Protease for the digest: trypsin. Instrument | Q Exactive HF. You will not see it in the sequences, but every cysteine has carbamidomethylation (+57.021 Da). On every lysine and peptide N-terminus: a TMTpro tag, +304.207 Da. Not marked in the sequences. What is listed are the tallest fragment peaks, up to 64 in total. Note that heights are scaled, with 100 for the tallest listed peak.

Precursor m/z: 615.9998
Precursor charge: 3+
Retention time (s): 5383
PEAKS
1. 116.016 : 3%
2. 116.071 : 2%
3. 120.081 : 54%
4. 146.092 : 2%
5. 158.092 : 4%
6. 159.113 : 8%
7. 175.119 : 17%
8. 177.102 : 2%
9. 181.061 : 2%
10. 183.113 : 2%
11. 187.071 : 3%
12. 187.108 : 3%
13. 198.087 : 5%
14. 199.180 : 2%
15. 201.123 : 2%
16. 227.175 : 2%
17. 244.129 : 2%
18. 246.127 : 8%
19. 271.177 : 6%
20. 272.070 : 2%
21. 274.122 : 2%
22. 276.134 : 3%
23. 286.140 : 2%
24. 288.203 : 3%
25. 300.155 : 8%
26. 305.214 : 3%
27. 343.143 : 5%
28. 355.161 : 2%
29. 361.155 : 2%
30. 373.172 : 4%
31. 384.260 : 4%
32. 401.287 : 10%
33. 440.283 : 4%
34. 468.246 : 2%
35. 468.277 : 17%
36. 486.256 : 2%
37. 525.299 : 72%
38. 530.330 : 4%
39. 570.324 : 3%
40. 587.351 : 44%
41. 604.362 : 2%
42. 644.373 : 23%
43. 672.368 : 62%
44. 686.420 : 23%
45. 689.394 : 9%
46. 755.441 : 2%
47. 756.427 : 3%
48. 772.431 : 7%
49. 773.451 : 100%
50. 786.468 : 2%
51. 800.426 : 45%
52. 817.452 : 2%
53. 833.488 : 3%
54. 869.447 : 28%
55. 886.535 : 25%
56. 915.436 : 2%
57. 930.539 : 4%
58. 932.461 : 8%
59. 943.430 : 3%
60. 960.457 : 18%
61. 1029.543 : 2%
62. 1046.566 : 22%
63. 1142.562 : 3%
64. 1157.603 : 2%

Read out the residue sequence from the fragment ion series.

The precursor at m/z 615.9998 with charge 3+ has a neutral mass of 1844.978 Da.

y ladder, read from the C-terminal end, beginning with water plus a proton (19.018):
y1 175.119: +156.101 = R
y2 288.203: +113.084 = L/I
y3 401.287: +113.084 = L/I
y4 530.330: +129.043 = E
y5 587.351: +57.021 = G
y6 686.420: +99.069 = V
y7 773.451: +87.031 = S
y8 886.535: +113.084 = L/I
y9 1046.566: +160.031 = C(+57.02)
Delta (MH+ - last y): 799.42 = a stretch that the mass alone does not identify

b ladder, starting at 1.007 for a proton, read from the N-terminus:
b1 468.277: +467.270 = Y with the terminal +304.21
b2 525.299: +57.022 = G
b3 672.368: +147.069 = F
b4 800.426: +128.058 = Q
b5 960.457: +160.031 = C(+57.02)

Result: YGFQCISVGELLR, 1844.978 Da (calculated). The masses do not tell L from I, so that choice is not read from the ladders.

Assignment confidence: 0.99
Fragment assignments: [(175.119, "y(1)"), (288.203, "y(2)"), (401.287, "y(3)"), (530.330, "y(4)"), (587.351, "y(5)"), (686.420, "y(6)"), (773.451, "y(7)"), (886.535, "y(8)"), (1046.566, "y(9)"), (468.277, "b(1)"), (525.299, "b(2)"), (672.368, "b(3)"), (800.426, "b(4)"), (960.457, "b(5)"), (158.092, "y(1)-17"), (271.177, "y(2)-17"), (384.260, "y(3)-17"), (570.324, "y(5)-17"), (755.441, "y(7)-18"), (756.427, "y(7)-17"), (1029.543, "y(9)-17"), (1157.603, "y(10)-17"), (943.430, "b(5)-17"), (1142.562, "b(7)-18"), (440.283, "a(1)"), (644.373, "a(3)"), (772.431, "a(4)"), (932.461, "a(5)"), (159.113, "int(SV-28)"), (183.113, "int(IS-18)"), (187.071, "int(GE)"), (187.108, "int(SV)"), (199.180, "int(LL-28)"), (201.123, "int(IS)"), (227.175, "int(LL)"), (244.129, "int(SVG)"), (246.127, "int(CI-28)"), (274.122, "int(CI)"), (276.134, "int(FQ)"), (286.140, "int(VGE)"), (300.155, "int(GEL)"), (343.143, "int(CIS-18)"), (361.155, "int(CIS)"), (373.172, "int(SVGE)"), (120.081, "Imm-F"), (305.214, "cleaved tag")]